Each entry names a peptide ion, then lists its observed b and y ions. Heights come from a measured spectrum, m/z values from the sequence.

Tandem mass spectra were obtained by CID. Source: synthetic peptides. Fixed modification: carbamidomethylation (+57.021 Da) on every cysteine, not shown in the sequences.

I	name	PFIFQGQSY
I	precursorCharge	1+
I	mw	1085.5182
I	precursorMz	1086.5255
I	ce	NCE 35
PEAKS
818.420   100 <b7>
905.452   87 <b8>
633.340   75 <b5>
729.320   56 <y6>
582.252   28 <y5>
690.361   25 <b6>
505.281   20 <b4>
358.213   19 <b3>
842.404   17 <y7>
454.193   4 <y4>
397.172   2 <y3>
989.473   2 <y8>
//

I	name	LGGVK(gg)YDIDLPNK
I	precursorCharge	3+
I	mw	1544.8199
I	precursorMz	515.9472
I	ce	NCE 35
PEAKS
586.320   100 <y5>
688.364   48 <y11++>
424.219   42 <b7++>
716.875   39 <y12++>
358.208   37 <y3>
471.293   32 <y4>
480.761   31 <b8++>
659.854   30 <y10++>
699.404   28 <y6>
569.341   24 <b5>
847.431   24 <b7>
594.817   23 <b10++>
610.320   23 <y9++>
538.275   19 <b9++>
350.205   18 <y6++>
327.203   16 <b4>
489.251   14 <y8++>
700.364   12 <b12++>
732.404   11 <b6>
814.430   11 <y7>
643.343   8 <b11++>
228.134   7 <b3>
171.113   5 <b2>
366.706   5 <b6++>
407.719   5 <y7++>
261.156   4 <y2>
1075.542   3 <b9>
285.174   2 <b5++>
293.663   2 <y5++>
960.515   2 <b8>
977.494   2 <y8>
236.150   1 <y4++>
//

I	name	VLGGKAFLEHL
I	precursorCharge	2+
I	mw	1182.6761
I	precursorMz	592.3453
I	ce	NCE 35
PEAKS
526.335   100 <b6>
486.269   64 <y9++>
971.531   43 <y9>
542.811   41 <y10++>
915.530   33 <b9>
729.393   22 <y6>
269.161   17 <y2>
658.356   11 <y5>
786.487   10 <b8>
511.287   9 <y4>
398.203   7 <y3>
673.403   7 <b7>
213.160   6 <b2>
455.298   6 <b5>
429.248   4 <y7++>
857.488   4 <y7>
914.509   4 <y8>
270.181   3 <b3>
458.269   3 <b9++>
327.203   2 <b4>
329.682   2 <y5++>
1052.589   2 <b10>
//

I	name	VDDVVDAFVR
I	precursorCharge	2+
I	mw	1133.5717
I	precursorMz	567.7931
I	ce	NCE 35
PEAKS
706.388   100 <y6>
518.259   51 <y9++>
607.320   49 <y5>
429.198   38 <b4>
920.484   34 <y8>
528.266   30 <b5>
330.130   25 <b3>
460.745   22 <y8++>
421.256   18 <y3>
805.457   16 <y7>
492.293   14 <y4>
1035.510   14 <y9>
215.103   12 <b2>
274.187   12 <y2>
861.399   10 <b8>
714.330   7 <b7>
960.467   7 <b9>
643.293   5 <b6>
175.119   3 <y1>
353.698   3 <y6++>
403.232   3 <y7++>
304.164   1 <y5++>
//

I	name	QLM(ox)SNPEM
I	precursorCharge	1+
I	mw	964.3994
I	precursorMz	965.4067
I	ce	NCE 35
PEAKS
590.260   100 <b5>
376.154   64 <y3>
816.356   39 <b7>
724.264   25 <y6>
490.197   15 <y4>
389.185   10 <b3>
476.217   8 <b4>
577.229   4 <y5>
687.313   4 <b6>
837.348   3 <y7>
//

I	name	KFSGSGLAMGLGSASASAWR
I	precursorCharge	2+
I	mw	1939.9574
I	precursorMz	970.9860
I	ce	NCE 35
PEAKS
1062.533   100 <y11>
892.427   84 <y9>
1193.573   76 <y12>
1264.610   65 <y13>
677.337   34 <y6>
748.399   33 <b8>
879.439   29 <b9>
1049.545   25 <b11>
906.939   23 <y19++>
1005.511   22 <y10>
1434.716   18 <y15>
835.406   17 <y8>
1665.801   16 <y18>
590.305   13 <y5>
519.267   12 <y4>
1377.694   10 <y14>
1578.769   10 <y17>
936.461   8 <b10>
1580.774   8 <b18>
1106.566   7 <b12>
1422.705   7 <b16>
361.198   6 <y2>
432.235   5 <y3>
507.256   5 <b5>
1521.748   5 <y16>
833.404   4 <y18++>
1351.667   4 <b15>
1509.737   4 <b17>
1812.870   4 <y19>
531.770   3 <y11++>
790.891   3 <b18++>
883.930   3 <b19++>
1766.853   3 <b19>
564.278   2 <b6>
632.809   2 <y13++>
689.351   2 <y14++>
755.372   2 <b17++>
363.203   1 <b3>
420.224   1 <b4>
468.734   1 <b10++>
676.337   1 <b15++>
711.856   1 <b16++>
789.888   1 <y17++>
//

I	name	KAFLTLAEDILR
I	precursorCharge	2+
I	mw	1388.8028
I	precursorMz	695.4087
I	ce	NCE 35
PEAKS
930.525   100 <y8>
716.394   65 <y6>
829.478   58 <y7>
1190.678   43 <y10>
1043.609   36 <y9>
1261.715   33 <y11>
401.287   26 <y3>
645.357   26 <y5>
989.530   23 <b9>
460.292   20 <b4>
674.424   20 <b6>
516.314   18 <y4>
561.340   10 <b5>
745.461   10 <b7>
874.503   7 <b8>
1215.698   5 <b11>
347.208   4 <b3>
415.243   4 <y7++>
1102.614   4 <b10>
288.203   2 <y2>
200.139   1 <b2>
//

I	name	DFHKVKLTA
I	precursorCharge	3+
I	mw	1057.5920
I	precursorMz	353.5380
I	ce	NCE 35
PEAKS
398.756   100 <y7++>
485.279   78 <b8++>
330.226   33 <y6++>
434.756   22 <b7++>
472.290   20 <y8++>
432.282   17 <y4>
314.166   15 <b5++>
400.162   13 <b3>
531.350   11 <y5>
263.103   9 <b2>
266.179   9 <y5++>
304.187   9 <y3>
191.103   7 <y2>
378.214   7 <b6++>
264.632   4 <b4++>
528.257   4 <b4>
//

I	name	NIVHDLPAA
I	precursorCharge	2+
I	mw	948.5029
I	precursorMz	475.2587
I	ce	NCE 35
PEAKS
692.373   100 <b6>
430.735   98 <b8++>
258.145   68 <y3>
395.216   55 <b7++>
722.383   25 <y7>
860.462   9 <b8>
228.134   8 <b2>
579.289   2 <b5>
623.315   2 <y6>
346.690   1 <b6++>
371.229   1 <y4>
418.237   1 <y8++>
789.425   1 <b7>
//

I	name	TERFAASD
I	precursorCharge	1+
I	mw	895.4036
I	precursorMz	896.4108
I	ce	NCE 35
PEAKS
666.321   100 <y6>
763.373   70 <b7>
676.341   21 <b6>
387.199   20 <b3>
534.267   9 <b4>
605.304   9 <b5>
795.363   9 <y7>
510.219   3 <y5>
//

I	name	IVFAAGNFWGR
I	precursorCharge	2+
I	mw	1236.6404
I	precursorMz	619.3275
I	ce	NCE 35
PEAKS
513.251   100 <y9++>
736.353   96 <y6>
1025.495   62 <y9>
807.390   52 <y7>
502.302   41 <b5>
878.427   28 <y8>
418.220   22 <y3>
431.265   18 <b4>
213.160   15 <b2>
232.140   15 <y2>
679.331   15 <y5>
565.288   14 <y4>
360.228   13 <b3>
1006.515   13 <b9>
559.324   9 <b6>
820.435   9 <b8>
404.198   4 <y7++>
562.785   4 <y10++>
673.367   4 <b7>
1063.536   4 <b10>
//

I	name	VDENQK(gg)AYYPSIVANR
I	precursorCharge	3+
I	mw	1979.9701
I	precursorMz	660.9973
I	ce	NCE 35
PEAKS
756.436   100 <y7>
378.722   52 <y7++>
613.278   49 <b9++>
460.253   29 <y8++>
459.267   26 <y4>
1225.548   22 <b9>
572.352   14 <y5>
1062.485   14 <b8>
586.247   12 <b5>
761.862   12 <b12++>
919.500   12 <y8>
698.373   10 <y11++>
360.199   9 <y3>
531.746   8 <b8++>
819.423   6 <y13++>
828.385   6 <b6>
883.945   6 <y14++>
899.422   6 <b7>
577.304   5 <y10++>
541.785   4 <y9++>
705.320   4 <b11++>
811.396   4 <b13++>
458.188   3 <b4>
941.458   3 <y15++>
1082.563   3 <y9>
289.162   2 <y2>
344.145   2 <b3>
215.103   1 <b2>
450.215   1 <b7++>
846.915   1 <b14++>
903.936   1 <b15++>
//

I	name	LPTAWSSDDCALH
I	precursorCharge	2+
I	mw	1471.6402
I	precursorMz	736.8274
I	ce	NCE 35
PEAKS
904.346   100 <y8>
680.285   88 <y12++>
1090.426   60 <y9>
817.315   36 <y7>
569.308   34 <b5>
615.255   22 <y5>
1317.578   21 <b12>
1262.511   20 <y11>
973.426   17 <b9>
1161.463   17 <y10>
656.340   16 <b6>
383.229   14 <b4>
858.399   13 <b8>
545.717   11 <y9++>
631.759   11 <y11++>
340.198   9 <y3>
500.229   9 <y4>
1204.494   8 <b11>
312.192   6 <b3>
730.282   6 <y6>
365.645   5 <y6++>
581.235   5 <y10++>
452.677   4 <y8++>
1133.457   3 <b10>
211.144   2 <b2>
269.161   2 <y2>
743.372   2 <b7>
//